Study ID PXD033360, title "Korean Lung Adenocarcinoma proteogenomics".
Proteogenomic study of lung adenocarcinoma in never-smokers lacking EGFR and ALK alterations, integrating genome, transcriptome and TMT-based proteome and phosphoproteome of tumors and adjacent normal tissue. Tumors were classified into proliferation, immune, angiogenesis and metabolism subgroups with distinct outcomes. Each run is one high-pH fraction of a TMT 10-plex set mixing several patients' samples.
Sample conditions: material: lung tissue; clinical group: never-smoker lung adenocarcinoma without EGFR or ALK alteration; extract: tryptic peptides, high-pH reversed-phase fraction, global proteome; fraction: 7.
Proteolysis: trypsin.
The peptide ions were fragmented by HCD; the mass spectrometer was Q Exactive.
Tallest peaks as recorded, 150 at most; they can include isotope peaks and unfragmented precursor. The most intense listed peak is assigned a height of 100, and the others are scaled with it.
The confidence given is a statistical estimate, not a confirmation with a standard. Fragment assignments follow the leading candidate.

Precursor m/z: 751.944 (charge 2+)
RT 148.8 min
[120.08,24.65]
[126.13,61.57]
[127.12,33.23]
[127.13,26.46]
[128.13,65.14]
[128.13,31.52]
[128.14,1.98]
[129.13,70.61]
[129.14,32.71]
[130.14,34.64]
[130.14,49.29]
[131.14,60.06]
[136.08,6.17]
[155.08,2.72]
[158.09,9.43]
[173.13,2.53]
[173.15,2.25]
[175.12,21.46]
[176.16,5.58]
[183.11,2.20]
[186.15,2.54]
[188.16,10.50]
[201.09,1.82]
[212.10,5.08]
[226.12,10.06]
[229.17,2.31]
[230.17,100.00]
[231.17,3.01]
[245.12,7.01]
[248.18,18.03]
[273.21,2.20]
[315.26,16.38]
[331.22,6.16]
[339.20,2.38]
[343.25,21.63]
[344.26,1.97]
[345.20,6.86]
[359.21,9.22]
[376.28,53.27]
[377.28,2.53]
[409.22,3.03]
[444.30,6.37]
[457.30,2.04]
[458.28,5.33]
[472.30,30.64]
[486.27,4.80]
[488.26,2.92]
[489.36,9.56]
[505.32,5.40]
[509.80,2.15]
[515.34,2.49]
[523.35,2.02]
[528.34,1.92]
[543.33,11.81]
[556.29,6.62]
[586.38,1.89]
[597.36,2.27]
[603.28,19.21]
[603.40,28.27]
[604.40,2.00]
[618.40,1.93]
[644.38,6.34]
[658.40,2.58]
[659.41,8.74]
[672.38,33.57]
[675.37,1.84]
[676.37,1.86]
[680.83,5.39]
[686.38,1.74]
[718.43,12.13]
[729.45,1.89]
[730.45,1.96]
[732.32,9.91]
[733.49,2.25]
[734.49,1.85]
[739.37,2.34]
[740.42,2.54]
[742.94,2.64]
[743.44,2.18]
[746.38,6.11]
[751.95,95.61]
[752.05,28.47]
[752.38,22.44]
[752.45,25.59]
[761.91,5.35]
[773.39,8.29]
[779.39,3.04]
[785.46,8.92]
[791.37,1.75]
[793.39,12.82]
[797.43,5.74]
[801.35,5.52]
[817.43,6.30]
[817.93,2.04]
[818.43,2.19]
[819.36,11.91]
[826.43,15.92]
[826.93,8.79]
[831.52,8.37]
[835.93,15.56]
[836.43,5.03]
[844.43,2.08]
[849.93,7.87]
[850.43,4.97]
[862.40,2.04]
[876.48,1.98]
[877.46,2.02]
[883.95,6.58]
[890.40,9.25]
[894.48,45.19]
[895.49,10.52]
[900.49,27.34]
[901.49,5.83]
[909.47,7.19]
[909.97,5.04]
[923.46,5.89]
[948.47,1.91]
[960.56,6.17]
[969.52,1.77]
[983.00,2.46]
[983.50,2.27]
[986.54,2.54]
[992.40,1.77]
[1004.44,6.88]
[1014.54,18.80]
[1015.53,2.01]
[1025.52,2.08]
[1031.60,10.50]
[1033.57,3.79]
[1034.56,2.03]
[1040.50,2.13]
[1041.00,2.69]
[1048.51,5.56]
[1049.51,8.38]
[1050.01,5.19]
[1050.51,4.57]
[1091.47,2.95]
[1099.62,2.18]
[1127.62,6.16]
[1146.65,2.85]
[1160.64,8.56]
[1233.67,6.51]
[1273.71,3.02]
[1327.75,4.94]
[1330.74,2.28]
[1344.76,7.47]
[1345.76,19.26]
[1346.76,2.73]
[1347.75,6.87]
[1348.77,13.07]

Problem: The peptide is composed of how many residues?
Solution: Residues: 9.

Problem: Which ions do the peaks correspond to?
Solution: [(126.13, "reporter ion"), (127.12, "reporter ion"), (127.13, "reporter ion"), (128.13, "reporter ion"), (128.13, "reporter ion"), (128.14, "reporter ion"), (129.13, "reporter ion"), (129.14, "reporter ion"), (130.14, "reporter ion"), (130.14, "reporter ion"), (131.14, "reporter ion"), (230.17, "cleaved tag"), (231.17, "cleaved tag M+1"), (315.26, "a1"), (343.25, "b1"), (344.26, "b1 M+1"), (376.28, "y1"), (377.28, "y1 M+1"), (444.30, "a2"), (472.30, "b2"), (489.36, "y2"), (515.34, "a3"), (543.33, "b3"), (586.38, "y3-NH3"), (603.40, "y3"), (604.40, "y3 M+1"), (644.38, "a4"), (672.38, "b4"), (718.43, "y4"), (742.94, "parent-H2O++"), (743.44, "parent-H2O++ M+1"), (751.95, "parent++"), (752.45, "parent++ M+1"), (785.46, "b5"), (831.52, "y5"), (900.49, "b6"), (901.49, "b6 M+1"), (960.56, "y6"), (986.54, "a7"), (1014.54, "b7"), (1015.53, "b7 M+1"), (1031.60, "y7"), (1099.62, "a8"), (1127.62, "b8"), (1160.64, "y8")]

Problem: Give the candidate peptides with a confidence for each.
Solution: (tmt)-LQ(deam)AEIDNIK(tmt) (high, 99%)

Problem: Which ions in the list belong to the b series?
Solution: b1, b2, b3, b4, b5, b6, b7 and b8.

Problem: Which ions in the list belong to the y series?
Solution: y1, y2, y3, y4, y5, y6, y7 and y8.

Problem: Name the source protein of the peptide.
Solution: Keratin, type II cytoskeletal 7 (KRT7, P08729), residues 318 to 326.